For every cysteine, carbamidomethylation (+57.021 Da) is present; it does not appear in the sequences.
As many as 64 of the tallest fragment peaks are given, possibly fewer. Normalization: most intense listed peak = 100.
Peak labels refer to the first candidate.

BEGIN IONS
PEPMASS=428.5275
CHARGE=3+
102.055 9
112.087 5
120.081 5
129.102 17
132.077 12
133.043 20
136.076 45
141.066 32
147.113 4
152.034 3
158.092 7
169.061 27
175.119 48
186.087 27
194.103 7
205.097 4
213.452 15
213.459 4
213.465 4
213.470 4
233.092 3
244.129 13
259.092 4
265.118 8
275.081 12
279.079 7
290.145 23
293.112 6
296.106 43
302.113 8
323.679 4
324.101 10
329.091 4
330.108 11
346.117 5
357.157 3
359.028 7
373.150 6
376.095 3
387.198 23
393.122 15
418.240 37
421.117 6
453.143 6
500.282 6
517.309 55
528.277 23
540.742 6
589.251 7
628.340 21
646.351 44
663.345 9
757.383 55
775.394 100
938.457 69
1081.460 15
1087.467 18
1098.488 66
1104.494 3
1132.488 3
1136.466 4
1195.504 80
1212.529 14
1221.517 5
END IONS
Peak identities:
175.12  y1 +R
290.15  y2 +D
418.24  y3 +K
517.31  y4 +V
646.35  y5 +E
323.68  y5(2+)
775.39  y6 +E
938.46  y7 +Y
1098.49  y8 +C
1212.53  y9 +N
186.09  b2 +AN
346.12  b3 +C
500.28  y4-17
628.34  y5-18
757.38  y6-18
1081.46  y8-17
540.74  y8-18(2+)
1195.50  y9-17
169.06  b2-17
329.09  b3-17
158.09  a2
244.13  int(KD)
259.09  int(EE)
265.12  int(YE-28)
275.08  int(NC)
293.11  int(YE)
296.11  int(CY-28)
324.10  int(CY)
453.14  int(CYE)
102.06  Imm-E
112.09  Imm-R-17
133.04  Imm-C(cam)
136.08  Imm-Y
Putative peptide: ANCYEEVKDR, probability 0.99
Mods: only the fixed ones
Chemical formula: C52H82N16O20S
Monoisotopic mass: 1282.5612 Da
Bond coverage: 9 of 9
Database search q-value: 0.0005
Protein's organism: Homo sapiens
Measured neutral mass: 1282.561 Da

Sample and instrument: Taxonomy: Homo sapiens. Conditions of this sample: strain: U2OS; material: cell lysate pull-down (bound fraction); extract: nanotrap immunoprecipitation. The proteins had been digested by trypsin. Spectrometer: Q Exactive HF. Multiply charged fragments may be listed at their singly charged m/z, since the data were charge-deconvoluted.